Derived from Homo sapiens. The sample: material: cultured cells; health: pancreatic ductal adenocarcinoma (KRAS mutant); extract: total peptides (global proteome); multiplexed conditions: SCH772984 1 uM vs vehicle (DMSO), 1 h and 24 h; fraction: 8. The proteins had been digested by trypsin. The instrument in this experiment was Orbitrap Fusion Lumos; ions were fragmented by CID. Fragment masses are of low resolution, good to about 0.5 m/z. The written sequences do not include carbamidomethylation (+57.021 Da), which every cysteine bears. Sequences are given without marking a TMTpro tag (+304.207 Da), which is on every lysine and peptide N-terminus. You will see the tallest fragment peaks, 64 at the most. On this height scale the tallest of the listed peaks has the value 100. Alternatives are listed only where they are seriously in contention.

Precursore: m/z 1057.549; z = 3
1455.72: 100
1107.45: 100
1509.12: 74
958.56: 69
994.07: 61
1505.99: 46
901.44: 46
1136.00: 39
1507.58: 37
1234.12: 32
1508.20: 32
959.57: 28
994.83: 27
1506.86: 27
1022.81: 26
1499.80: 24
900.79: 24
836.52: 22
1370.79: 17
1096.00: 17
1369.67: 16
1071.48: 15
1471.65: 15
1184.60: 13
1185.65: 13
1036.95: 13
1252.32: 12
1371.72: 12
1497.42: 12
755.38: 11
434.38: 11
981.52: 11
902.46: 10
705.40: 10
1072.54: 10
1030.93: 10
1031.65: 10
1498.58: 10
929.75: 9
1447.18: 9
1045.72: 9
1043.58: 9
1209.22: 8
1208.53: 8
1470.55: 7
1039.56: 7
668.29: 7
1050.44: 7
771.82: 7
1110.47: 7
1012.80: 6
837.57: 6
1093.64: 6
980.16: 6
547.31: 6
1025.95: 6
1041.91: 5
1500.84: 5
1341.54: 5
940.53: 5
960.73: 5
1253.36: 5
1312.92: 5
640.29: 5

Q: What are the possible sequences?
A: ESFSPEEKEEGELIGPVGTGLDSR - 99%

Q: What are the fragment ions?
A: 434.38 (b1) | 547.31 (y5) | 640.29 (a3) | 668.29 (b3) | 705.40 (y7) | 755.38 (b4) | 836.52 (b9++) | 901.44 (y9) | 902.46 (y9 isotope) | 929.75 (b11++) | 940.53 (y10-H2O) | 958.56 (y10) | 959.57 (y10 isotope) | 981.52 (b6) | 994.07 (b12++) | 1030.93 (y17++) | 1050.44 (b13++) | 1071.48 (y11) | 1072.54 (y11 isotope) | 1096.00 (y18++) | 1107.45 (b14++) | 1110.47 (b7) | 1136.00 (b15++) | 1184.60 (y12) | 1208.53 (y20++) | 1234.12 (b17++) | 1252.32 (y21++) | 1312.92 (b19++) | 1341.54 (b20++) | 1369.67 (y23++) | 1370.79 (y14) | 1371.72 (y14 isotope) | 1455.72 (b22++) | 1499.80 (y15) | 1500.84 (y15 isotope)

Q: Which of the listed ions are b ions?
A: b1, b3, b4, b6, b7, b9, b11, b12, b13, b14, b15, b17, b19, b20 and b22.